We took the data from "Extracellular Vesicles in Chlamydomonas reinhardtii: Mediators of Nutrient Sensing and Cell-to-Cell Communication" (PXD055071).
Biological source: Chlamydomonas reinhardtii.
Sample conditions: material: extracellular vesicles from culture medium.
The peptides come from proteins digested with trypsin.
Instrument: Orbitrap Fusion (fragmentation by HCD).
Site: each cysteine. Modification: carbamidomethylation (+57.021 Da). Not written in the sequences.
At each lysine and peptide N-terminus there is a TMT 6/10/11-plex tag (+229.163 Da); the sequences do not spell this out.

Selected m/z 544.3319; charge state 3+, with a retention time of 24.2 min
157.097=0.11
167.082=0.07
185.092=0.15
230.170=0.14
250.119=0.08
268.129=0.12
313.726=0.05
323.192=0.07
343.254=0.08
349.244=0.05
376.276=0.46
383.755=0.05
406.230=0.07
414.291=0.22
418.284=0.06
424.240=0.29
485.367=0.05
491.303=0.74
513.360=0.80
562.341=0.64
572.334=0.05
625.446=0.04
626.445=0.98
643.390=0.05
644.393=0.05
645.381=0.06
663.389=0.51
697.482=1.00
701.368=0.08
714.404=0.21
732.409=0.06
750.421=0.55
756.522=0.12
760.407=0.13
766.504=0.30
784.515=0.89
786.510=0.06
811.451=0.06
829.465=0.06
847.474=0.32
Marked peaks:
mz,ion
157.097,internal SP-CO
167.082,internal SP-H2O
185.092,internal SP
230.170,cleaved tag
323.192,y4-H2O²⁺
343.254,b1
376.276,y1
414.291,b2
424.240,y6²⁺
485.367,a3
491.303,y2
513.360,b3
562.341,y3
626.445,b4
645.381,y4-H2O
663.389,y4
697.482,b5
732.409,y5-H2O
750.421,y5
756.522,a6
766.504,b6-H2O
784.515,b6
829.465,y6-H2O
847.474,y6
Interpretation: LAVLASPSTADK (confidence 99%)
PTMs: only the fixed ones | Calculated monoisotopic mass: 1629.9707 Da | Explained intensity: 88% | Backbone bonds with an ion: 11 of 11 | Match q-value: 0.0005 | Measured neutral mass: 1629.974 Da